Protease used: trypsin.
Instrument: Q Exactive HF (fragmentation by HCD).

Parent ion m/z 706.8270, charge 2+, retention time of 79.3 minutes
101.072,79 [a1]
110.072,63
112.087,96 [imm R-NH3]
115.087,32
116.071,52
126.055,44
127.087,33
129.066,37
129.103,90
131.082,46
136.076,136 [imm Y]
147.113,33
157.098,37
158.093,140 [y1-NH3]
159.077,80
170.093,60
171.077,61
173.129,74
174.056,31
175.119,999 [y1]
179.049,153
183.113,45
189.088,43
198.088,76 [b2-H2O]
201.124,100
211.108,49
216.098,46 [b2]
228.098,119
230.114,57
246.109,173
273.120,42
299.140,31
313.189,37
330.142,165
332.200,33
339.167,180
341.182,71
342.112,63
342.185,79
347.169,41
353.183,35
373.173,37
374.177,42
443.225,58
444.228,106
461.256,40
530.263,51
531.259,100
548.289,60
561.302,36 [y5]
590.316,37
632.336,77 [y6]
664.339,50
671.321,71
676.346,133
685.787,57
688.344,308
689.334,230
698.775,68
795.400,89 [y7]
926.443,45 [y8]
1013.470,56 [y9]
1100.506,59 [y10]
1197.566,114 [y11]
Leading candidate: QSPSSMYASLGER
Posterior probability: 0.99
Mods: none
Explained intensity: 35%
Cleavages seen: 8 of 12
Observed mass: 1411.639 Da
Specificity: one end was not made by the enzyme
Order taken from the database: Q1-S2, S9-E12